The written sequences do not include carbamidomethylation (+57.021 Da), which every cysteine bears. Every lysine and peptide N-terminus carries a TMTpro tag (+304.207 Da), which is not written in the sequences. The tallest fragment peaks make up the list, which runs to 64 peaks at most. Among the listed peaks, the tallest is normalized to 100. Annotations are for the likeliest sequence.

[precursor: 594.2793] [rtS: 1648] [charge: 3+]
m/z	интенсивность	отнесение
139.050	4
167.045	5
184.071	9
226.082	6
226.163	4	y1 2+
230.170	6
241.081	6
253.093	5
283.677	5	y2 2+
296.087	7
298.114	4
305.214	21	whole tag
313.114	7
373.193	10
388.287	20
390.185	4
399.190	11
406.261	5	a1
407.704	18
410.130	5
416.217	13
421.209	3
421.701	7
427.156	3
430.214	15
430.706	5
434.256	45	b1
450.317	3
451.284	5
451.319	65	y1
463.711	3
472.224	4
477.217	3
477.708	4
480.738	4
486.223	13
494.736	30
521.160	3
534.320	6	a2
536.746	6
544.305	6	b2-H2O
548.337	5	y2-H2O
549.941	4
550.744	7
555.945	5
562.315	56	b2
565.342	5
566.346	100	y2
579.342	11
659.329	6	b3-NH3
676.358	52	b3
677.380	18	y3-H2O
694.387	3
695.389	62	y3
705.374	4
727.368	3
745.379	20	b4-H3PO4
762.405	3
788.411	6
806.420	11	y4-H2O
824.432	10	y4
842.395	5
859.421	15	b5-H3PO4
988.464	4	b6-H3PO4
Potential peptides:
1) EQNS(ph)NEEDK - 0.99
Chemical formula: C57[13C]14H116N15[15N]4O31P
Theoretical neutral mass: 1779.8173 Da
Explained intensity: 62%
Bond coverage: 7 of 8
Protein's organism: Homo sapiens
Observed mass: 1779.816 Da
Order taken from the database: S4-N5

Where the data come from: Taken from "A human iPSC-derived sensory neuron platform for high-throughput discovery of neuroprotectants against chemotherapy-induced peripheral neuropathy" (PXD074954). Sample origin: Homo sapiens. Conditions of this sample: run type: fraction series; extract: Fe-NTA phosphopeptide enrichment; fraction: 17. Protease used: trypsin. The spectra come from Orbitrap Ascend, and fragmentation was by HCD.